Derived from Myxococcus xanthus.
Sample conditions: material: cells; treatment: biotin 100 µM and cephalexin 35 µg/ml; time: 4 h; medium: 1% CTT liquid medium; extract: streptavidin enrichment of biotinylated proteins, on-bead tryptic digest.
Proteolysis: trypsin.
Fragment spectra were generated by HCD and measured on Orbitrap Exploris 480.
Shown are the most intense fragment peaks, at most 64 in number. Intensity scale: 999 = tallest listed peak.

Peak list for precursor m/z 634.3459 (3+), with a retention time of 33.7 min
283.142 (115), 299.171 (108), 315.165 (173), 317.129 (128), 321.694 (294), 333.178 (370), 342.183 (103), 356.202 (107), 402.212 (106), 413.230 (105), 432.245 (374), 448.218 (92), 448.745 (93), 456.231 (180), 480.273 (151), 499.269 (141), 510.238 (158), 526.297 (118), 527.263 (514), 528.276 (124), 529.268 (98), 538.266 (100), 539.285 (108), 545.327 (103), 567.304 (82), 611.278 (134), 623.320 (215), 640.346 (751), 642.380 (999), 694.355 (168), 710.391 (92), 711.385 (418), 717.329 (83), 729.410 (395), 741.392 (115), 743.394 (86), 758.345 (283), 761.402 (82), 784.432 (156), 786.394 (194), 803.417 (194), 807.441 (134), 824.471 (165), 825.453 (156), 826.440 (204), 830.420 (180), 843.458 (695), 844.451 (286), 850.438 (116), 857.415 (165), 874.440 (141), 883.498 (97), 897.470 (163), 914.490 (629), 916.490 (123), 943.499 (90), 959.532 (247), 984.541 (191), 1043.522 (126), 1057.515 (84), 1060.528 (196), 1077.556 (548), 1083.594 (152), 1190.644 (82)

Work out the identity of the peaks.
333.178: y3 +EGK, 432.245: y4 +V, 545.327: y5 +I, 642.380: y6 +P, 321.694: y6++, 729.410: y7 +S, 843.458: y8 +N, 914.490: y9 +A, 1077.556: y10 +Y, 539.285: y10++, 1190.644: y11 +L, 526.297: b5, 640.346: b6 +N, 711.385: b7 +A, 824.471: b8 +L, 315.165: y3-H2O, 356.202: y7-H2O++, 825.453: y8-H2O, 826.440: y8-NH3, 413.230: y8-H2O++, 897.470: y9-NH3, 448.745: y9-H2O++, 1060.528: y10-NH3, 850.438: y16-NH3++, 623.320: b6-NH3, 694.355: b7-NH3, 807.441: b8-NH3, 299.171: int. NAL, 317.129: int. MNA, 342.183: int. PLM, 527.263: int. PLMNA

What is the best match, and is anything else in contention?
LAPLMNALYANSPIVEGK, 99%